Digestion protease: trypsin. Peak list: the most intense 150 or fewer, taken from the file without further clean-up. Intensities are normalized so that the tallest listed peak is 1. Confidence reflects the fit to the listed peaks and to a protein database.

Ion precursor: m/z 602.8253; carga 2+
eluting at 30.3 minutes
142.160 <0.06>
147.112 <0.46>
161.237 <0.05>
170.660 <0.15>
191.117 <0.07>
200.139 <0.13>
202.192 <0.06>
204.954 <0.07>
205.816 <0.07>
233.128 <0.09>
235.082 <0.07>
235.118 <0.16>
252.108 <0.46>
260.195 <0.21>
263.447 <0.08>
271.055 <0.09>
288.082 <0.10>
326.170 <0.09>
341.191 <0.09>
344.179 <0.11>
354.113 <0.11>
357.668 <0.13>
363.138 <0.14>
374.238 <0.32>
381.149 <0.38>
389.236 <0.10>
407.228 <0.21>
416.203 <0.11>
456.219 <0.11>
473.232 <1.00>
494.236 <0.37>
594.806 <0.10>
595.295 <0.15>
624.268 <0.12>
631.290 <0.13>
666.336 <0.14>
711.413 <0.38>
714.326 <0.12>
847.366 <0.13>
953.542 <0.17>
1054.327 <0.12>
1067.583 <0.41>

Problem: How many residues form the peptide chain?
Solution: Length: 10 residues.

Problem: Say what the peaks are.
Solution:
y1+ +K	147.112
y2+ +I	260.195
y3+ +N	374.238
y6+ +HTV	711.413
y8+ +EI	953.542
y9+ +N	1067.583
b2+ +HN	252.108
b3+ +E	381.149
b4+ +I	494.236
b5+ +H	631.290
b7++ +TV	416.203
b8++ +N	473.232
b2-NH3+	235.082
b3-H2O+	363.138
b6-H2O+	714.326
b6-H2O++	357.668

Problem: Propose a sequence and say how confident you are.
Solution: HNEIHTVNIK (0.99)

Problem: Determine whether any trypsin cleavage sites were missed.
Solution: No.

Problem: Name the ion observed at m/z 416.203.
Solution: Identity of m/z 416.203: b7++ - the first 7 residues (HNEIHTV), charge 2+.

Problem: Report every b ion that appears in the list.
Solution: b2, b3, b4, b5, b7 and b8.

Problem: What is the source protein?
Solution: Coatomer subunit beta'-1 (At1g79990, Q9CAA0), residues 319 to 328; it is shared, with other genes numbering 3.